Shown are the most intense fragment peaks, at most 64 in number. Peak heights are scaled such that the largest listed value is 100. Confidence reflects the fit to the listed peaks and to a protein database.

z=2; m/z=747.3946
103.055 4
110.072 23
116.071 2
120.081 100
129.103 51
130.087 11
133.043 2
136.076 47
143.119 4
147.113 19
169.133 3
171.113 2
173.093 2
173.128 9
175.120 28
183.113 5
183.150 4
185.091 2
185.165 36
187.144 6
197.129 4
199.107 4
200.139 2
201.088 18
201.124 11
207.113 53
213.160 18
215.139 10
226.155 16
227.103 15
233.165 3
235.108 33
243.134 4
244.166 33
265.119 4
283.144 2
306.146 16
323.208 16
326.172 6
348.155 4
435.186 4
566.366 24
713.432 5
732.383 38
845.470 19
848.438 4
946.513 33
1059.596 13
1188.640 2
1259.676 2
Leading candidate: SFAELTIGC[Carbamidomethyl]NLIR (confident)
Mods: carbamidomethylation on C9; Elemental formula: C65H108N18O20S; Calculated monoisotopic mass: 1492.7708 Da; Bonds covered: 7 of 12
Peaks accounted for:
* 120.081 = immonium F
* 133.043 = immonium C(cam)
* 143.119 = internal IG-CO
* 171.113 = internal IG
* 173.093 = internal AE-CO
* 175.120 = y1
* 187.144 = internal LT-CO
* 197.129 = internal LT-H2O
* 201.088 = internal AE
* 207.113 = a2
* 215.139 = internal LT
* 235.108 = b2
* 243.134 = internal EL
* 306.146 = b3
* 348.155 = internal FAE
* 435.186 = b4
* 732.383 = y6
* 845.470 = y7
* 946.513 = y8
* 1059.596 = y9
* 1188.640 = y10
* 1259.676 = y11

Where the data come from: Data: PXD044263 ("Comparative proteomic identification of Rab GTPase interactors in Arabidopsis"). The sample originates from Arabidopsis thaliana. Sample conditions: strain: Col-0; material: roots; treatment: naphthyl acetic acid; dose: 5 µM; time: 3 days after treatment (17 days growth); medium: 0.3x Murashige and Skoog, 1% sucrose, liquid; extract: anti-GFP co-immunoprecipitation of crosslinked microsomes. Proteins were digested with trypsin. The experiment used Q Exactive as its mass spectrometer.